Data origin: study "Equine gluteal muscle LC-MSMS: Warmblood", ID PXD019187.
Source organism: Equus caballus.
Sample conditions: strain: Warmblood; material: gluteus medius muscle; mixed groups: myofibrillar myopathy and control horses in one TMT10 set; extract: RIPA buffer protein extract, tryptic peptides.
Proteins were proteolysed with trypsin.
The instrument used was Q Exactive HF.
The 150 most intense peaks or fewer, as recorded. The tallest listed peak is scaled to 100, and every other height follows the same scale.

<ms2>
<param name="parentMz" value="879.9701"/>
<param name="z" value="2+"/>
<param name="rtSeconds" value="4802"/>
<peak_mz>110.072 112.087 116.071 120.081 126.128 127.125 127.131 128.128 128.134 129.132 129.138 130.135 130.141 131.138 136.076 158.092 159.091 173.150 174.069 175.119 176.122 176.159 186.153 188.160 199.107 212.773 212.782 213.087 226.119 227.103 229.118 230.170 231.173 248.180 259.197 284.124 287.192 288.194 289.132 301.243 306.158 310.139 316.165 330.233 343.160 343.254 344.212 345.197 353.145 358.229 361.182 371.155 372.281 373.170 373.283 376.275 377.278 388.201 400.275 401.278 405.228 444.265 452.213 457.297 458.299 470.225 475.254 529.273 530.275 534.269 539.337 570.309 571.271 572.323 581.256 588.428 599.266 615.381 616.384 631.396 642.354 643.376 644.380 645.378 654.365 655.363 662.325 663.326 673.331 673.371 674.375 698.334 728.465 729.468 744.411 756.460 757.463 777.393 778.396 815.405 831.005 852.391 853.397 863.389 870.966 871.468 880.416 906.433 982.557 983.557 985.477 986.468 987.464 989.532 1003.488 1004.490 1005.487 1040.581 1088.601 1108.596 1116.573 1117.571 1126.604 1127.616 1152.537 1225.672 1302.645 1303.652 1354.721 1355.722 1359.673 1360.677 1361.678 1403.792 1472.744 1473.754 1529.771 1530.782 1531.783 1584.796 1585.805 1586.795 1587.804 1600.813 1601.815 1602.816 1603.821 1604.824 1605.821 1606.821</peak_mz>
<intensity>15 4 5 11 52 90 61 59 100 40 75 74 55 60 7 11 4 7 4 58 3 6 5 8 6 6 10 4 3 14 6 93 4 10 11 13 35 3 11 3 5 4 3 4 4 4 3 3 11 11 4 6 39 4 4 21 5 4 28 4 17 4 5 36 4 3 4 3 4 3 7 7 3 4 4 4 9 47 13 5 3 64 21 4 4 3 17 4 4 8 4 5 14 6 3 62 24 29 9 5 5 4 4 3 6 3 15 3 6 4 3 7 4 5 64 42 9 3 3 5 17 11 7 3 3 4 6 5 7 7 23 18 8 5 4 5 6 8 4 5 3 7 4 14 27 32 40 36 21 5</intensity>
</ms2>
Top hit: (+229.16)-GIGWLPEGSVEVMR (confidence 0.99)
Modifications: a TMT 6/10/11-plex tag on the N-terminus; Chemical formula: C76[13C]4H128N19[15N]O22S; Backbone bonds with an ion: 12 of 13; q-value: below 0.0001; Source protein: Nebulin (NEB, F6U1P4); Organism: Equus caballus; Measured neutral mass: 1757.926 Da; Order not fixed by the main ion series: G8-S9
Peak annotations: 175.119: y1, 306.158: y2, 405.228: y3, 534.269: y4, 777.393: y7, 906.433: y8, 1003.488: y9, 1116.573: y10, 1302.645: y11, 1359.673: y12, 1472.744: y13, 287.192: b1, 400.275: b2, 457.297: b3, 643.376: b4, 756.460: b5, 982.557: b7, 1126.604: b9, 1225.672: b10, 1354.721: b11, 158.092: y1-NH3, 289.132: y2-NH3, 388.201: y3-NH3, 985.477: y9-H2O, 986.468: y9-NH3, 1108.596: b9-H2O, 259.197: a1, 372.281: a2, 615.381: a4, 728.465: a5, 870.966: precursor-H2O++, 199.107: internal-PE-CO, 227.103: internal-PE, 229.118: internal-VE, 284.124: internal-PEG, 371.155: internal-PEGS, 373.170: internal-EGSV, 470.225: internal-PEGSV, 599.266: internal-PEGSVE, 112.087: immonium R-NH3, 159.091: immonium W, 230.170: whole tag, 126.128: tag reporter, 127.125: tag reporter, 127.131: tag reporter, 128.128: tag reporter, 128.134: tag reporter, 129.132: tag reporter, 129.138: tag reporter, 130.135: tag reporter, 130.141: tag reporter, 131.138: tag reporter, 176.122: y1 iso1, 231.173: whole tag iso1, 288.194: b1 iso1, 373.283: a2 iso1, 401.278: b2 iso1, 458.299: b3 iso1, 616.384: a4 iso1, 644.380: b4 iso1, 645.378: b4 iso2, 729.468: a5 iso1, 757.463: b5 iso1, 778.396: y7 iso1, 871.468: precursor-H2O++ iso1, 983.557: b7 iso1, 987.464: y9-NH3 iso1, 1004.490: y9 iso1, 1005.487: y9 iso2, 1117.571: y10 iso1, 1127.616: b9 iso1, 1303.652: y11 iso1, 1355.722: b11 iso1, 1360.677: y12 iso1, 1361.678: y12 iso2, 1473.754: y13 iso1